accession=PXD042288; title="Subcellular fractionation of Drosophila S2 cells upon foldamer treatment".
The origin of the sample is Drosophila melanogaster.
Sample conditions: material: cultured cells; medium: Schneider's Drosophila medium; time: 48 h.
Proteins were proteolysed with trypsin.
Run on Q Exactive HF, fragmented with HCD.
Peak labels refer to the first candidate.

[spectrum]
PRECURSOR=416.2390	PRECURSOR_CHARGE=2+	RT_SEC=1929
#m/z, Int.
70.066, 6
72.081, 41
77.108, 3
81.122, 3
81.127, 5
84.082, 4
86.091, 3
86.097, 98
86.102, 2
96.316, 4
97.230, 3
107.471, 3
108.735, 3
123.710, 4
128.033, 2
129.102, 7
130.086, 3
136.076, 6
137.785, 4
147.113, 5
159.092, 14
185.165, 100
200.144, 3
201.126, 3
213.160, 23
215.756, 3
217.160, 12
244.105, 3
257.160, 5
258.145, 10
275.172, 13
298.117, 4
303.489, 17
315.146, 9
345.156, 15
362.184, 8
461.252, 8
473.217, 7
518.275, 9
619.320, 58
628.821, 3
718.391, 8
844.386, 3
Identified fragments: 147.113: y1 +K, 275.172: y2 +Q, 461.252: y3 +W, 518.275: y4 +G, 619.320: y5 +T, 718.391: y6 +V, 213.160: b2 +LV, 129.102: y1-H2O, 130.086: y1-NH3, 257.160: y2-H2O, 258.145: y2-NH3, 185.165: a2, 201.126: internal VT, 315.146: internal WQ, 345.156: internal TGW, 473.217: internal TGWQ, 72.081: imm. V, 84.082: imm. K-NH3, 86.097: imm. L/I, 159.092: imm. W
Assignment: LVTGWQK [99%]
Elemental formula: C39H62N10O10
Calculated mass: 830.4650 Da
Precursor error: -1.9 ppm
Explained intensity: 81%
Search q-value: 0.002
Neutral mass: 830.463 Da
Order taken from the database: none